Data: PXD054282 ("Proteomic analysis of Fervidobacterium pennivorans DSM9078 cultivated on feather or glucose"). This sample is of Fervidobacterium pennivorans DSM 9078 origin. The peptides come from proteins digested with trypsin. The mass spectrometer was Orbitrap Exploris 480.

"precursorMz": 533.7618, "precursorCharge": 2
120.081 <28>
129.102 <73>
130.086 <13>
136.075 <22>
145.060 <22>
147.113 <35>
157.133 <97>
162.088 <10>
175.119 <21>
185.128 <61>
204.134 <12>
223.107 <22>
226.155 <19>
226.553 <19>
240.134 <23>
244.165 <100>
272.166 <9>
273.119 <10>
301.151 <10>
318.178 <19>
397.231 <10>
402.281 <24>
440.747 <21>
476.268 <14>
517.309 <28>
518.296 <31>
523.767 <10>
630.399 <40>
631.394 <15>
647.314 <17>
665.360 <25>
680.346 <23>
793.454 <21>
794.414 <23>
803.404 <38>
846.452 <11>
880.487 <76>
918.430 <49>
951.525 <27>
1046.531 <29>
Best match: SGQEFSLNGK [99%]
Mods: none
Chemical formula: C45H71N13O17
Intensity explained: 26%
Termini: one end was not made by the enzyme
Annotated peaks: 129.102 (y1-H2O), 147.113 (y1), 518.296 (y5), 120.081 (imm F), 665.360 (y6), 794.414 (y7), 145.060 (b2), 318.178 (y3), 130.086 (y1-NH3), 204.134 (y2), 273.119 (b3), 301.151 (y3-NH3)